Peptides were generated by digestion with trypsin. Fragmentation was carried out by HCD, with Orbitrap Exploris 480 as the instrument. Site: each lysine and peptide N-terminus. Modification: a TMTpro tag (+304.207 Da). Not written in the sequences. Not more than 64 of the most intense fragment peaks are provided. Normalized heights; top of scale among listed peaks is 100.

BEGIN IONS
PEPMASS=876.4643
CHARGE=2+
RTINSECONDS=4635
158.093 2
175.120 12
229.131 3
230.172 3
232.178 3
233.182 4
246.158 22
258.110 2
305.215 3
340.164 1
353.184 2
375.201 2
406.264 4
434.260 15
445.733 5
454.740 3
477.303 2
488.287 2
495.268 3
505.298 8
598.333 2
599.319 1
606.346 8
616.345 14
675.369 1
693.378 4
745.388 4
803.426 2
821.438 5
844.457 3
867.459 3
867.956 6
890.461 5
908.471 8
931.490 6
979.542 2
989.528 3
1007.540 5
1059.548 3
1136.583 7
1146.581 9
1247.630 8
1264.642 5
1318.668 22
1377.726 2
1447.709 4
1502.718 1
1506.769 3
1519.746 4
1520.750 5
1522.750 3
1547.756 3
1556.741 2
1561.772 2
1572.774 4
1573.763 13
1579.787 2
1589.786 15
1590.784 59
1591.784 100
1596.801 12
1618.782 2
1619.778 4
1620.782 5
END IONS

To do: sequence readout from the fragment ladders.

The precursor, m/z 876.4643 with charge state 2+, has neutral mass 1750.914 Da.

y series, reading in from the C-terminus, initial value water plus a proton (19.018):
y1 175.120: +156.102 = R
y2 246.158: +71.038 = A
y3 375.201: +129.043 = E
y4 488.287: +113.086 = L/I
y5 616.345: +128.058 = Q
y6 745.388: +129.043 = E
y7 844.457: +99.069 = V
y8 931.490: +87.033 = S
y9 1059.548: +128.058 = Q
y10 1146.581: +87.033 = S
y11 1247.630: +101.049 = T
y12 1318.668: +71.038 = A
Whole peptide (MH+) minus the last y ion: 433.25 = E with the terminal +304.21

b ions, from the N-terminus, starting at a proton (1.007):
b1 434.260: +433.253 = E with the terminal +304.21
b2 505.298: +71.038 = A
b3 606.346: +101.048 = T
b4 693.378: +87.032 = S
b5 821.438: +128.060 = Q
b6 908.471: +87.033 = S
b7 1007.540: +99.069 = V
b8 1136.583: +129.043 = E
b9 1264.642: +128.059 = Q
b10 1377.726: +113.084 = L/I
b11 1506.769: +129.043 = E
The whole peptide (MH+ - H2O) lies 227.14 above the last b ion, matching possibly A + R, or L/I + N, or Q + V

EATSQSVEQLEAR is the matched peptide, and its calculated mass is 1750.902 Da. The steps do not tell L from I, so the letters chosen there are not shown by the ladders.

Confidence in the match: almost certain, 99%
Marked peaks:
175.120,y1
246.158,y2
375.201,y3
488.287,y4
616.345,y5
745.388,y6
844.457,y7
931.490,y8
1059.548,y9
1146.581,y10
1247.630,y11
1318.668,y12
434.260,b1
505.298,b2
606.346,b3
693.378,b4
821.438,b5
908.471,b6
1007.540,b7
1136.583,b8
1264.642,b9
1377.726,b10
1506.769,b11
158.093,y1-NH3
229.131,y2-NH3
598.333,y5-H2O
599.319,y5-NH3
675.369,b4-H2O
803.426,b5-H2O
890.461,b6-H2O
989.528,b7-H2O
406.264,a1
477.303,a2
979.542,a7
867.459,precursor-H2O^2
867.956,precursor-NH3^2
258.110,int EQ
305.215,cleaved tag